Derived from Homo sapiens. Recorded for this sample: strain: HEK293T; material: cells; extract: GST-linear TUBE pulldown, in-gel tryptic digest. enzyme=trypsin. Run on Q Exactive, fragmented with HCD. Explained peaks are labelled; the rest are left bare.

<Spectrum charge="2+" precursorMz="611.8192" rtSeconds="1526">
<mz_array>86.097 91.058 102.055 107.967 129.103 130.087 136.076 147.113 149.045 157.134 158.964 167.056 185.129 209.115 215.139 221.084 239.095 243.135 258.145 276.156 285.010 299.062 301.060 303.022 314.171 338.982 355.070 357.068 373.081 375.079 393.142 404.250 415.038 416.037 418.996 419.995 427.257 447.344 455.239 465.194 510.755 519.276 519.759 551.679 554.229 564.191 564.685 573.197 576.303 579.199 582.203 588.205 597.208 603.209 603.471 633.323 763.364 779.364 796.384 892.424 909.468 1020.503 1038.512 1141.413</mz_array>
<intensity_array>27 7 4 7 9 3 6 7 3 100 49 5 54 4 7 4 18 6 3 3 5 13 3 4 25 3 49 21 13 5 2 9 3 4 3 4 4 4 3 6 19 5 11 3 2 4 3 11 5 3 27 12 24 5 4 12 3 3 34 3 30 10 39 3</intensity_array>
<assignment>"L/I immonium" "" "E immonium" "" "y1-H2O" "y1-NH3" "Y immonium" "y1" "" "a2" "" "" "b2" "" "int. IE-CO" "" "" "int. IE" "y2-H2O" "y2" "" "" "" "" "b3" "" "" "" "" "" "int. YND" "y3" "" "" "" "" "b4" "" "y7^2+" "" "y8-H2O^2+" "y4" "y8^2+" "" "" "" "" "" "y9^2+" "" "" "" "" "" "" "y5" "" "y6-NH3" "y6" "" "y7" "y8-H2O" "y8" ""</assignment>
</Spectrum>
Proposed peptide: AIELYNDKEK
Confidence in the match: 0.99
Not ruled out: none found
Modified residues: none; Molecular formula: C54H87N13O19; Theoretical neutral mass: 1221.6241 Da; Precursor error: -0.2 ppm; Bond coverage: 9 of 9; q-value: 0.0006; From protein: Ubiquitin thioesterase otulin (OTULIN, Q96BN8); Protein positions: 240-249; Measured neutral mass: 1221.624 Da; Order taken from the database: none